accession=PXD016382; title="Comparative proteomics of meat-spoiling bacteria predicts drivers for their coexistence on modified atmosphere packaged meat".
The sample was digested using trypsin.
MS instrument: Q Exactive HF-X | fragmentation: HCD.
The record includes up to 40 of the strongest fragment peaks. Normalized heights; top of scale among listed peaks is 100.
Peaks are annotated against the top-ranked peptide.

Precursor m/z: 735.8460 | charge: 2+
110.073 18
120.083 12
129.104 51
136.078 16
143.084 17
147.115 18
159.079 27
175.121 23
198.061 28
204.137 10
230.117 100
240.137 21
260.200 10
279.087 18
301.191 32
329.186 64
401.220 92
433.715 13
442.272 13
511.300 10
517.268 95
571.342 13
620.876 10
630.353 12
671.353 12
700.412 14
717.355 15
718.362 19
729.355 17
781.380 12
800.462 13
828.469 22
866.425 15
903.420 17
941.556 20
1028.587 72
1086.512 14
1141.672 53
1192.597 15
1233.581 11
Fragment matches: y1-H2O 129.104, imm. Y 136.078, y1 147.115, y2 204.137, b2 279.087, y5 517.268, y6 630.353, y8 800.462, y12 1192.597
Leading candidate: MM(ox)GDGYAVIPTDGK
Confidence: tentative
Other contenders: M(ox)MGDGYAVIPTDGK, tentative
The fragments leave the site open.